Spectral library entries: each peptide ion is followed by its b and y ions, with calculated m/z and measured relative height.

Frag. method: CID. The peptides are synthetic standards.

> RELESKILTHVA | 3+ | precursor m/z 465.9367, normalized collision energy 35
* 189.123;4 = y2
* 200.121;1 = b3++
* 214.119;1 = y4++
* 264.642;1 = b4++
* 286.151;1 = b2
* 308.158;1 = b5++
* 326.182;2 = y3
* 327.203;3 = y6++
* 372.206;1 = b6++
* 391.250;1 = y7++
* 399.235;3 = b3
* 427.230;16 = y4
* 428.748;6 = b7++
* 434.766;34 = y8++
* 485.290;1 = b8++
* 499.287;1 = y9++
* 528.278;27 = b4
* 535.814;2 = b9++
* 540.314;10 = y5
* 555.830;1 = y10++
* 604.343;100 = b10++
* 615.310;6 = b5
* 653.398;10 = y6
* 743.405;7 = b6
* 781.493;1 = y7
* 856.489;1 = b7
* 868.525;1 = y8
* 969.573;1 = b8
* 997.568;1 = y9
* 1070.620;1 = b9

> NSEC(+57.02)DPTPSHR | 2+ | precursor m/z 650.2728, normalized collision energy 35
* 202.082;9 = b2
* 312.178;1 = y2
* 331.125;12 = b3
* 347.685;7 = y6++
* 399.210;3 = y3
* 405.199;4 = y7++
* 485.214;7 = y8++
* 491.155;2 = b4
* 496.263;29 = y4
* 549.735;7 = y9++
* 563.217;1 = b10++
* 593.251;12 = y10++
* 597.310;7 = y5
* 606.182;37 = b5
* 694.363;100 = y6
* 703.235;2 = b6
* 804.283;13 = b7
* 809.390;14 = y7
* 901.336;1 = b8
* 969.421;18 = y8
* 988.368;1 = b9
* 1098.463;3 = y9
* 1125.427;5 = b10

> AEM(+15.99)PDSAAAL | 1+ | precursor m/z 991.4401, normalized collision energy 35
* 345.213;1 = y4
* 348.122;3 = b3
* 432.245;1 = y5
* 445.175;1 = b4
* 547.272;1 = y6
* 560.202;4 = b5
* 644.325;30 = y7
* 647.234;5 = b6
* 718.271;27 = b7
* 789.308;55 = b8
* 791.360;14 = y8
* 860.345;100 = b9
* 920.403;1 = y9

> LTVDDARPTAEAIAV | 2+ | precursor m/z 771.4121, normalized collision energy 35
* 302.207;1 = y3
* 314.207;1 = b3
* 373.245;1 = y4
* 386.203;1 = b7++
* 429.234;1 = b4
* 464.267;1 = y9++
* 485.254;1 = b9++
* 502.287;1 = y5
* 520.772;2 = b10++
* 544.261;2 = b5
* 557.299;5 = y11++
* 573.324;1 = y6
* 585.293;7 = b11++
* 615.298;1 = b6
* 620.812;84 = b12++
* 674.372;1 = y7
* 677.354;100 = b13++
* 712.873;67 = b14++
* 714.870;2 = y14++
* 771.400;1 = b7
* 771.425;1 = y8
* 868.452;1 = b8
* 927.526;4 = y9
* 969.500;2 = b9
* 998.563;3 = y10
* 1040.537;6 = b10
* 1113.590;2 = y11
* 1169.580;7 = b11
* 1228.617;1 = y12
* 1240.617;17 = b12
* 1327.685;1 = y13
* 1353.701;7 = b13
* 1424.738;1 = b14

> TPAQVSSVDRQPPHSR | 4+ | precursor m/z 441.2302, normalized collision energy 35
* 166.092;10 = y4+++
* 175.119;5 = y1
* 198.443;2 = y5+++
* 199.108;16 = b2
* 200.109;22 = y3++
* 241.130;1 = y6+++
* 248.635;2 = y4++
* 262.151;4 = y2
* 270.145;8 = b3
* 293.163;19 = y7+++
* 297.161;14 = y5++
* 331.506;1 = y8+++
* 361.191;27 = y6++
* 364.528;14 = y9+++
* 393.539;11 = y10+++
* 398.203;16 = b4
* 399.210;13 = y3
* 422.550;41 = y11+++
* 455.573;64 = y12+++
* 496.263;19 = y4
* 496.755;19 = y8++
* 497.272;13 = b5
* 500.923;5 = b14+++
* 521.938;100 = y14+++
* 529.934;8 = b15+++
* 546.289;17 = y9++
* 554.289;98 = y15+++
* 584.304;2 = b6
* 585.299;11 = b11++
* 589.805;22 = y10++
* 593.315;6 = y5
* 633.321;85 = y11++
* 633.826;85 = b12++
* 671.336;1 = b7
* 682.855;98 = y12++
* 721.374;2 = y6
* 746.884;17 = y13++
* 782.403;6 = y14++
* 794.397;1 = b15++
* 830.929;1 = y15++
* 885.431;1 = b9
* 992.502;1 = y8
* 1041.532;1 = b10
* 1091.570;1 = y9

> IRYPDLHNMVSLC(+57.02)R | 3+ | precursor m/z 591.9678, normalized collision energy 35
* 175.119;2 = y1
* 217.132;1 = b3++
* 224.620;1 = y3++
* 265.658;1 = b4++
* 268.136;1 = y4++
* 270.192;3 = b2
* 317.671;1 = y5++
* 323.171;1 = b5++
* 335.150;3 = y2
* 383.191;1 = y6++
* 433.256;2 = b3
* 440.212;3 = y7++
* 448.234;26 = y3
* 448.243;26 = b7++
* 505.264;49 = b8++
* 508.742;15 = y8++
* 530.309;3 = b4
* 535.266;36 = y4
* 565.284;79 = y9++
* 570.785;30 = b9++
* 620.319;11 = b10++
* 634.334;28 = y5
* 645.336;100 = b5
* 663.835;3 = b11++
* 671.324;2 = y11++
* 720.377;2 = b12++
* 752.855;7 = y12++
* 758.420;19 = b6
* 765.375;23 = y6
* 879.418;35 = y7
* 895.478;4 = b7
* 1009.521;2 = b8
* 1016.476;1 = y8
* 1129.561;1 = y9
* 1140.562;1 = b9
* 1239.630;1 = b10

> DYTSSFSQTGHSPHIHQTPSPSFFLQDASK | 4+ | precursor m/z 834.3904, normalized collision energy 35
* 234.145;1 = y2
* 274.637;1 = y5++
* 279.098;5 = b2
* 305.182;2 = y3
* 331.179;2 = y6++
* 380.145;6 = b3
* 404.714;5 = y7++
* 420.209;6 = y4
* 467.177;2 = b4
* 478.248;3 = y8++
* 511.552;1 = b14+++
* 548.267;17 = y5
* 549.246;5 = b15+++
* 554.209;3 = b5
* 563.946;1 = y15+++
* 570.290;48 = y10++
* 606.252;3 = b11++
* 637.619;5 = b17+++
* 647.327;4 = y17+++
* 661.352;35 = y6
* 662.333;62 = y12++
* 671.301;24 = b18+++
* 679.678;5 = y18+++
* 698.294;4 = b13++
* 701.278;10 = b6
* 703.652;10 = b19+++
* 708.688;6 = y19+++
* 712.856;16 = y13++
* 732.663;40 = b20+++
* 754.375;7 = y20+++
* 765.014;11 = b21+++
* 766.824;3 = b14++
* 773.382;14 = y21+++
* 788.310;40 = b7
* 794.024;24 = b22+++
* 808.420;41 = y7
* 823.366;10 = b15++
* 843.047;10 = b23+++
* 845.415;5 = y15++
* 849.751;2 = y23+++
* 878.761;18 = y24+++
* 891.895;45 = b16++
* 892.070;45 = b24+++
* 901.957;1 = y16++
* 916.368;6 = b8
* 927.784;15 = y25+++
* 929.765;17 = b25+++
* 955.488;25 = y8
* 955.924;25 = b17++
* 956.795;37 = y26+++
* 970.487;5 = y17++
* 985.806;96 = y27+++
* 1006.448;100 = b18++
* 1010.793;13 = b27+++
* 1017.416;3 = b9
* 1019.013;6 = y18++
* 1019.488;37 = y28+++
* 1034.472;11 = b28+++
* 1042.520;17 = y9
* 1062.529;6 = y19++
* 1063.483;13 = b29+++
* 1073.843;1 = y29+++
* 1074.438;8 = b10
* 1098.491;63 = b20++
* 1139.573;35 = y10
* 1190.533;10 = b22++
* 1210.093;2 = y22++
* 1211.496;5 = b11
* 1226.605;7 = y11
* 1264.067;11 = b23++
* 1298.528;2 = b12
* 1323.658;14 = y12
* 1337.601;5 = b24++
* 1395.581;1 = b13
* 1424.706;3 = y13
* 1434.689;1 = y26++
* 1515.686;1 = b27++
* 1528.729;1 = y28++
* 1552.764;1 = y14
* 1594.721;1 = b29++
* 1689.823;1 = y15

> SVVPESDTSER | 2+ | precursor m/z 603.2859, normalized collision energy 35
* 175.119;1 = y1
* 187.108;7 = b2
* 286.176;17 = b3
* 304.138;1 = y5++
* 304.162;1 = y2
* 383.229;1 = b4
* 391.194;1 = y3
* 412.175;1 = y7++
* 460.701;100 = y8++
* 492.241;1 = y4
* 510.236;39 = y9++
* 512.271;2 = b5
* 607.268;1 = y5
* 694.300;3 = y6
* 714.330;1 = b7
* 815.378;1 = b8
* 823.343;1 = y7
* 902.410;1 = b9
* 920.396;87 = y8
* 1019.464;7 = y9
* 1031.453;1 = b10
* 1118.532;1 = y10

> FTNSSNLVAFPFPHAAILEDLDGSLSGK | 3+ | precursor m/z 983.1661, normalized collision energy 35
* 291.166;1 = y3
* 332.169;1 = y7++
* 363.166;1 = b3
* 404.250;1 = y4
* 450.198;1 = b4
* 491.282;1 = y5
* 537.230;2 = b5
* 548.304;8 = y6
* 567.288;1 = y11++
* 651.273;1 = b6
* 659.348;1 = y13++
* 663.331;3 = y7
* 763.396;3 = y15++
* 764.357;4 = b7
* 776.415;6 = y8
* 780.386;2 = b14++
* 811.923;18 = y16++
* 815.904;2 = b15++
* 851.423;4 = b16++
* 863.426;5 = b8
* 885.457;6 = y17++
* 891.442;9 = y9
* 907.965;3 = b17++
* 933.983;100 = y18++
* 934.463;100 = b9
* 964.507;8 = b18++
* 1007.518;73 = y19++
* 1020.484;6 = y10
* 1029.028;2 = b19++
* 1043.036;95 = y20++
* 1081.531;7 = b10
* 1086.542;2 = b20++
* 1092.570;58 = y21++
* 1133.568;8 = y11
* 1149.112;17 = y22++
* 1178.584;1 = b11
* 1200.597;3 = b22++
* 1206.134;17 = y23++
* 1229.108;2 = b23++
* 1246.652;4 = y12
* 1249.650;14 = y24++
* 1272.624;1 = b24++
* 1293.166;4 = y25++
* 1317.690;4 = y13
* 1325.652;1 = b12
* 1329.166;1 = b25++
* 1372.682;1 = b26++
* 1388.727;3 = y14
* 1400.711;2 = y27++
* 1401.193;2 = b27++
* 1422.705;1 = b13
* 1525.786;1 = y15
* 1559.764;1 = b14
* 1622.838;2 = y16
* 1701.838;1 = b16
* 1769.907;1 = y17
* 1814.922;1 = b17
* 1866.960;1 = y18

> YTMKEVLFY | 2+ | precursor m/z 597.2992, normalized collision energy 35
* 182.081;23 = y1
* 265.118;9 = b2
* 327.152;1 = b5++
* 329.150;64 = y2
* 396.159;1 = b3
* 433.228;5 = b7++
* 442.234;12 = y3
* 465.244;1 = y7++
* 506.762;58 = b8++
* 515.768;1 = y8++
* 524.254;4 = b4
* 541.302;2 = y4
* 653.296;4 = b5
* 670.345;2 = y5
* 752.365;26 = b6
* 798.440;7 = y6
* 865.449;99 = b7
* 929.480;26 = y7
* 1012.517;100 = b8
* 1030.528;2 = y8